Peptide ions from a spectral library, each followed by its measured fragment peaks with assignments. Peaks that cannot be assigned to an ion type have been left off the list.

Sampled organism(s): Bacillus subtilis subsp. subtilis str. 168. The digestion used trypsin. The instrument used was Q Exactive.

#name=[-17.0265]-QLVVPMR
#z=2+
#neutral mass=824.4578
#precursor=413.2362
403.2128 / 100.0 = y3
175.1196 / 25.8 = y1
324.1909 / 10.4 = b3
296.1974 / 10.2 = a3
502.2818 / 9.7 = y4
197.1285 / 8.3 = a2
386.1888 / 5.7 = y3-NH3
306.1586 / 5.1 = y2
289.1313 / 4.4 = y2-NH3
601.3495 / 3.6 = y5
How sure: firm, 99%

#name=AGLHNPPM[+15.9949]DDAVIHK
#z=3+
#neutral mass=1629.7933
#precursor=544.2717
110.0718 / 100.0 = imm(H)
129.1025 / 60.8 = y1-H2O
284.1715 / 42.8 = y2
147.1125 / 36.6 = y1
493.2530 / 36.0 = b5
797.4216 / 33.5 = y7
567.3602 / 23.1 = y5
397.2570 / 21.8 = y3
590.3062 / 16.9 = b6
266.1610 / 14.9 = y2-H2O
251.1508 / 14.8 = int. LH
130.0860 / 14.1 = y1-NH3
How sure: firm, 99%

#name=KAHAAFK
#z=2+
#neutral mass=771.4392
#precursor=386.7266
129.1026 / 100.0 = y1-H2O
147.1123 / 31.9 = y1
130.0865 / 24.9 = y1-NH3
436.2547 / 21.6 = y4
280.1400 / 20.7 = int. AHA
644.3536 / 19.0 = y6
287.1615 / 13.3 = y5²⁺
120.0813 / 12.4 = imm(F)
378.2141 / 12.1 = parent-NH3²⁺
110.0719 / 10.4 = imm(H)
573.3144 / 9.5 = y5
351.1765 / 8.6 = int. AHAA
365.2157 / 6.8 = y3
319.1858 / 4.7 = b3-H2O
How sure: firm, 99%

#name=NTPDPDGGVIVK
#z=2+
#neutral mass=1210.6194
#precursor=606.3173
784.4571 / 100.0 = y8
188.1031 / 61.8 = a2
213.0870 / 50.1 = int. PD
185.0927 / 34.6 = int. PD-CO
216.0981 / 27.3 = b2
147.1128 / 24.5 = y1
572.3757 / 22.3 = y6
996.5403 / 21.8 = y10
129.1023 / 19.5 = y1-H2O
130.0866 / 14.7 = y1-NH3
539.2830 / 9.0 = int. PDGGVI
392.7323 / 8.0 = y8²⁺
246.1829 / 7.7 = y2
899.4716 / 7.4 = y9
359.2681 / 6.3 = y3
327.2018 / 5.3 = int. GGVI
How sure: firm, 99%